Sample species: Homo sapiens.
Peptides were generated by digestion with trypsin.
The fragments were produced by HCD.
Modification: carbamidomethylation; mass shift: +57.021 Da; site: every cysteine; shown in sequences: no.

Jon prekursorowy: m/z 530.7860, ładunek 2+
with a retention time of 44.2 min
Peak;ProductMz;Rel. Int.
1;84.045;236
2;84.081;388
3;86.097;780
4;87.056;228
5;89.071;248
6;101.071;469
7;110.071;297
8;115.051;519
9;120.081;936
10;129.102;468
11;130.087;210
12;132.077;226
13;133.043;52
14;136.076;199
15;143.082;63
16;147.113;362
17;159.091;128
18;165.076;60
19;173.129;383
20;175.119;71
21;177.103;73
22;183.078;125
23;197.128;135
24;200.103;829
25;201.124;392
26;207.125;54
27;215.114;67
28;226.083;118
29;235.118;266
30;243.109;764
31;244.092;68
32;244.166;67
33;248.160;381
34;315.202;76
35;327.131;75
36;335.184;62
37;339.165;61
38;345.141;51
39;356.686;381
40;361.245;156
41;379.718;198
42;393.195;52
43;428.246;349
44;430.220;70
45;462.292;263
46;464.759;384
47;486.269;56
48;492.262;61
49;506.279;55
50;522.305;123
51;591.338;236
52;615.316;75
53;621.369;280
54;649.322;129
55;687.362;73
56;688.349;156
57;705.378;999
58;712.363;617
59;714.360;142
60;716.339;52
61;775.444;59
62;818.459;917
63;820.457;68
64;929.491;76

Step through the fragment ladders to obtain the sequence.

Neutral precursor mass: 1059.557 Da, from m/z 530.7860 at charge 2+.

Series: y; read from: C-terminus; start: water plus a proton (19.018):
y1 147.113: +128.095 = K
y2 248.160: +101.047 = T
y3 361.245: +113.085 = L/I
y4 462.292: +101.047 = T
y5 591.338: +129.046 = E
y6 705.378: +114.040 = N
y7 818.459: +113.081 = L/I
What is left from the last y ion to MH+: 242.11 = possibly N + Q

b ladder, read from the N-terminal end, beginning with a proton (1.007):
b ion 115.051: +114.044 = maybe N, or G + G
b ion 243.109: +128.058 = Q

Together the steps give <114.044>QLNETLTK, with each open stretch written as its mass. L is written for L/I.

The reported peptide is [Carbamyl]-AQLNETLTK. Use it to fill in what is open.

Gap 114.044 -> [Carbamyl]-A (114.043)
Total: 1059.556 Da calculated, 1059.557 Da from the precursor.

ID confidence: 0.99
Fragment assignments:
705.378: y6
818.459: y7
86.097: immonium L/I
243.109: b2
115.051: b1
101.071: immonium Q
129.102: y1-H2O
84.081: immonium K-NH3
464.759: y8-H2O++
248.160: y2
147.113: y1
462.292: y4
84.045: immonium E-H2O
591.338: y5
87.056: a1
130.087: y1-NH3
361.245: y3
688.349: y6-NH3
226.083: b2-NH3
929.491: y8-NH3
327.131: internal-NET-H2O
687.362: y6-H2O
244.092: internal-NE
215.114: a2
339.165: b3-NH3
345.141: internal-NET